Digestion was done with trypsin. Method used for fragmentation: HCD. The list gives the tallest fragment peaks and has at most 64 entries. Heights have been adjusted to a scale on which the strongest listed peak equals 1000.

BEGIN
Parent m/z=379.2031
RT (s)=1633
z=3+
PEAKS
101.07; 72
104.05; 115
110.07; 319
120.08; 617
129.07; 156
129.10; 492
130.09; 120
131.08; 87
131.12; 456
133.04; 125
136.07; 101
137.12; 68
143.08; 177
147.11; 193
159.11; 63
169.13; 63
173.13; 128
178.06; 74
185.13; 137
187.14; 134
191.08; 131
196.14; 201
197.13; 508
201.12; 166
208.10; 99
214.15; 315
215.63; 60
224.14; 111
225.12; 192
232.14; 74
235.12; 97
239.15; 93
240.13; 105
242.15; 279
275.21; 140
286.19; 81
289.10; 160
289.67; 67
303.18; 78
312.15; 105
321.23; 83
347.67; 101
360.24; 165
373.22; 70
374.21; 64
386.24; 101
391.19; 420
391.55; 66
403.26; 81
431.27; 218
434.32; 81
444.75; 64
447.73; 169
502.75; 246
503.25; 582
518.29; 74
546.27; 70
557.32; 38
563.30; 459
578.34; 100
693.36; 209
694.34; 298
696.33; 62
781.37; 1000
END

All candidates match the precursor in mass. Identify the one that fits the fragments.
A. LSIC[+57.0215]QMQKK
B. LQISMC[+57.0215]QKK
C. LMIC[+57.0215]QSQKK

Choice B (LQISMC[+57.0215]QKK).

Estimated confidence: high
Fragment assignments: imm Q at 101.07 | imm M at 104.05 | y1-H2O+ at 129.10 | y1-NH3+ at 130.09 | imm C(cam) at 133.04 | y1+ at 147.11 | int. IS-CO at 173.13 | int. IS at 201.12 | a2+ at 214.15 | b2-H2O+ at 224.14 | b2-NH3+ at 225.12 | b2+ at 242.15 | y2+ at 275.21 | int. C[+57.0215]Q at 289.10 | y5++ at 347.67 | y3-NH3+ at 386.24 | y6++ at 391.19 | y3+ at 403.26 | y7++ at 447.73 | y8-H2O++ at 502.75 | y8-NH3++ at 503.25 | y4-NH3+ at 546.27 | y4+ at 563.30 | y5+ at 694.34 | y6+ at 781.37